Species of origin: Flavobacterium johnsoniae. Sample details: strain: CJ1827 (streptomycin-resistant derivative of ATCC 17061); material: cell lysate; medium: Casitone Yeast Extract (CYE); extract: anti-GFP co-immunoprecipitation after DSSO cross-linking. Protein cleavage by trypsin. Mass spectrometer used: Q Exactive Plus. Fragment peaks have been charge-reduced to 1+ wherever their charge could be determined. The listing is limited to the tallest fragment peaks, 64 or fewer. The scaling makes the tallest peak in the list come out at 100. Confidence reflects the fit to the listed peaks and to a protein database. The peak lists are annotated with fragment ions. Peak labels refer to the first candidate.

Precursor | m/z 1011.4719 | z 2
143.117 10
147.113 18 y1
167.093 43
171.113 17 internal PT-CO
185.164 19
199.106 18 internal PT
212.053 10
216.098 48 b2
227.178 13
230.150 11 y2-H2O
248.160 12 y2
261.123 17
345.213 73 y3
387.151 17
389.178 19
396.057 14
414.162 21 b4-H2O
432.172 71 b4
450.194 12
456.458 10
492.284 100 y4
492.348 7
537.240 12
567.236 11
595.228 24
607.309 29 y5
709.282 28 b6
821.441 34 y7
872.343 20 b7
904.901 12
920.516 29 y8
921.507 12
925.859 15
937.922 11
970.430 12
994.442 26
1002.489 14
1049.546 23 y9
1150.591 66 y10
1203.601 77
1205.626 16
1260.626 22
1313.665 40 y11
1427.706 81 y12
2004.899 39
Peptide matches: {"[Carbamidomethyl]-TGTDYNYTEVTIDFPTK": "65%"}
Neutral mass: 2020.929 Da